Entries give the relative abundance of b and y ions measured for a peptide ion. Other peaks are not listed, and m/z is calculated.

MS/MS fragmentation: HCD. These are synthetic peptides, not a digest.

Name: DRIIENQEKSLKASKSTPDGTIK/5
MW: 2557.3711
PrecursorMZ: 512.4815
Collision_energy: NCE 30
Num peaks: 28
147.113 54 y1
260.197 9 y2
272.135 19 b2
315.676 68 y6^2
316.178 18 y9^3
385.219 69 b3
418.266 32 y4
478.272 7 y14^3
498.303 78 b4
509.283 100 b13^3
517.280 13 y10^2
520.970 15 y15^3
533.293 35 y5
552.798 31 y11^2
563.984 18 y16^3
580.992 11 b15^3
606.670 16 y17^3
610.002 11 b16^3
627.346 51 b5
630.346 54 y6
643.685 21 b17^3
644.685 27 y18^3
676.036 23 b18^3
687.699 14 y19^3
741.389 13 b6
767.068 12 b21^3
818.425 18 y8
998.490 7 b8

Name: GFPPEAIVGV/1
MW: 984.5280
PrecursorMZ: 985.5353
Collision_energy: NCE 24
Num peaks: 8
302.150 1 b3
458.297 1 y5
528.245 1 b5
599.282 10 b6
712.366 41 b7
781.445 100 y8
811.435 60 b8
868.456 13 b9

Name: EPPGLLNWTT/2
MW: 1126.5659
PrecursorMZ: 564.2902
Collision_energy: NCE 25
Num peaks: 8
120.066 84 y1
221.113 92 y2
227.103 34 b2
607.345 27 b6
721.388 63 b7
901.478 28 y8
907.467 100 b8
1008.515 47 b9

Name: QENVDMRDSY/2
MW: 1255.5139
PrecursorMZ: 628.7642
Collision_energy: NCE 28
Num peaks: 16
182.081 17 y1
258.108 14 b2
269.113 4 y2
372.151 6 b3
437.198 1 b7^2
471.220 2 b4
538.227 8 b9^2
540.241 13 y4
586.247 2 b5
671.282 56 y5
786.309 100 y6
873.388 2 b7
885.377 22 y7
988.415 2 b8
999.420 57 y8
1128.463 10 y9

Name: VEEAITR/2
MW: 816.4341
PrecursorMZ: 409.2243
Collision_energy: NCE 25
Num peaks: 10
175.119 5 y1
229.118 44 b2
276.167 12 y2
358.161 4 b3
359.690 1 y6^2
389.251 10 y3
429.198 2 b4
460.288 24 y4
589.330 100 y5
718.373 39 y6

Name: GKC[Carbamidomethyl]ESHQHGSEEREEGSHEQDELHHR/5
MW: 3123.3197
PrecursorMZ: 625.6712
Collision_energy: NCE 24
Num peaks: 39
175.119 18 y1
186.124 59 b2
225.122 9 y3^2
281.664 7 y4^2
312.178 14 y2
346.154 9 b3
346.185 9 y5^2
350.148 6 b6^2
414.177 28 b7^2
449.237 18 y3
467.728 16 y7^2
475.197 12 b4
482.706 28 b8^2
532.249 23 y8^2
562.321 10 y4
586.935 7 y14^3
594.248 8 b15^3
613.255 9 b16^3
619.254 55 b11^2
629.949 100 y15^3
642.266 13 b17^3
672.806 9 y11^2
687.952 18 b18^3
691.363 9 y5
699.288 16 b6
701.974 6 y17^3
720.981 59 y18^3
730.967 24 b19^3
766.667 55 y19^3
773.653 8 b20^3
806.390 13 y6
809.354 13 y20^3
811.995 22 b21^3
826.348 9 b14^2
827.346 8 b7
855.009 13 b22^3
892.704 6 b23^3
934.449 7 y7
938.390 8 b24^3

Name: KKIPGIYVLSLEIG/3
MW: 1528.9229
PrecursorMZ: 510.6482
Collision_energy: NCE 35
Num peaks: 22
129.102 17 b2^2
189.123 100 y2
234.171 1 b4^2
257.197 7 b2
318.166 1 y3
319.223 1 b6^2
370.281 25 b3
400.755 6 b7^2
450.289 16 b8^2
467.334 1 b4
506.831 15 b9^2
524.355 2 b5
550.347 34 b10^2
606.889 17 b11^2
631.366 1 y6
637.440 8 b6
671.411 28 b12^2
800.503 5 b7
899.571 8 b8
1012.655 6 b9
1099.687 7 b10
1212.771 1 b11